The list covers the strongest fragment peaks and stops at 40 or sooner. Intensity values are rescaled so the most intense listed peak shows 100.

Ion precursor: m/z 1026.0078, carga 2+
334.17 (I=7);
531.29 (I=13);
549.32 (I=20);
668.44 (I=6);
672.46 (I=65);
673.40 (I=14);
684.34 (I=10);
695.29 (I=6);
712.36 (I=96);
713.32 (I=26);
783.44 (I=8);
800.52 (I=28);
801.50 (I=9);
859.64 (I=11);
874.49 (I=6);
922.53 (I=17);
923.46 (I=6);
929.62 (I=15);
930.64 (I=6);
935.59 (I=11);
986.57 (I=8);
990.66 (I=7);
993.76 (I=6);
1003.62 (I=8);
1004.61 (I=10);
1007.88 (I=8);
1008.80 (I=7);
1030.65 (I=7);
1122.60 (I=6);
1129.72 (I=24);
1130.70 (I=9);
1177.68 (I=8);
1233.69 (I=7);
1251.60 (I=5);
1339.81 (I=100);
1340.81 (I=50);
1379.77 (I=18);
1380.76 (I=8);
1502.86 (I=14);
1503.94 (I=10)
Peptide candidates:
1. (cam)-FESQYPIVTEQPSAEIR	toss-up, 50%
2. FE(cam)SQYPIVTEQPSAEIR	long shot, 20%
Measured neutral mass: 2050.001 Da
Marked peaks, assuming the first: {"334.17": "b(2)", "531.29": "b(4)-H2O", "549.32": "b(4)", "672.46": "y(6)", "673.40": "y(6) iso1", "684.34": "a(5)", "695.29": "b(5)-NH3", "712.36": "b(5)", "713.32": "b(5) iso1", "783.44": "y(7)-NH3", "800.52": "y(7)", "801.50": "y(7) iso1", "859.64": "y(15)++", "922.53": "b(7)", "923.46": "b(7) iso1", "929.62": "y(8)", "930.64": "y(8) iso1", "1003.62": "b(8)-H2O", "1004.61": "b(8)-NH3", "1030.65": "y(9)", "1122.60": "b(9)", "1129.72": "y(10)", "1130.70": "y(10) iso1", "1233.69": "b(10)-H2O", "1251.60": "b(10)", "1339.81": "y(12)", "1340.81": "y(12) iso1", "1379.77": "b(11)", "1380.76": "b(11) iso1", "1502.86": "y(13)", "1503.94": "y(13) iso1"}

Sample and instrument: Derived from Saccharomyces cerevisiae. Recorded for this sample: material: Snf2-GFP affinity purification; extract: GFP nanobody pull-down, in-gel trypsin digest. The digesting enzyme was trypsin. Acquired on Orbitrap Fusion. Fragment m/z values are accurate only to about 0.5.